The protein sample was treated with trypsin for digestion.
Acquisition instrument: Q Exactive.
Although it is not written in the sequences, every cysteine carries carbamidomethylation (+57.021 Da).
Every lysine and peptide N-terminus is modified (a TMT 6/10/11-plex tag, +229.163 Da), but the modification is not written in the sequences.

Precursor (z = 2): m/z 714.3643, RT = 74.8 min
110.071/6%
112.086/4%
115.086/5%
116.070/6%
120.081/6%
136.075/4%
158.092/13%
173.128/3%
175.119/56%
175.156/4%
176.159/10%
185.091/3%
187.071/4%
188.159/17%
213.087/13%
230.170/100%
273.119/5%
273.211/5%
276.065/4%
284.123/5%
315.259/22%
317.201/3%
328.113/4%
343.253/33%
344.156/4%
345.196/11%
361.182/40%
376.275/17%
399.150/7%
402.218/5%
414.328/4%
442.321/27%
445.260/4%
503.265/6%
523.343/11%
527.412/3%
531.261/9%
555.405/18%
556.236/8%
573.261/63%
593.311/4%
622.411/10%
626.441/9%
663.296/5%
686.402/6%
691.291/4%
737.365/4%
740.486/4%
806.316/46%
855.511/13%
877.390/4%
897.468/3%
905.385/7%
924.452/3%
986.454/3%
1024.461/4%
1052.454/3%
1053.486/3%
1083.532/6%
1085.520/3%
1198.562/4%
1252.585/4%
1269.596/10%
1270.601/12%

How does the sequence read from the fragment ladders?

Precursor at m/z 714.3643 and 2+, hence neutral mass 1426.714 Da.

The y ladder begins at 19.018 (water plus a proton) and is read from the C-terminus:
y1 376.275: +357.257 = K(+229.16)
y2 523.343: +147.068 = F
y3 622.411: +99.068 = V
y5 897.468: +275.057 = maybe C(+57.02) + D; order not shown
y ion 1083.532: +186.064 = maybe W, or A + D, or E + G; order not shown
From: last y ion; to: whole peptide (MH+); difference: 344.19 = D with the terminal +229.16

b fragments, read from the N-terminus, starting with one proton (1.007):
b1 345.196: +344.189 = D with the terminal +229.16
b2 402.218: +57.022 = G
b3 531.261: +129.043 = E
b4 691.291: +160.030 = C(+57.02)
b5 806.316: +115.025 = D
b6 905.385: +99.069 = V
b7 1052.454: +147.069 = F
From the last b ion to the whole peptide (MH+, less water): 357.26 = K(+229.16)

Spectrum assigned to DGECDVFK (calc. 1426.717 Da).

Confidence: very strong
Ion assignments: 376.275 y1; 523.343 y2; 622.411 y3; 897.468 y5; 1083.532 y7; 345.196 b1; 402.218 b2; 531.261 b3; 691.291 b4; 806.316 b5; 905.385 b6; 1052.454 b7; 317.201 a1; 503.265 a3; 663.296 a4; 877.390 a6; 1024.461 a7; 120.081 imm F; 230.170 whole tag
Likely co-fragmented peptide: IVLANDPDADR/2 at m/z 714.39, with 175.119 y1; 361.182 y3; 442.321 b2; 555.405 b3; 573.261 y5; 626.441 b4; 740.486 b5; 855.511 b6; 986.454 y9; 1085.520 y10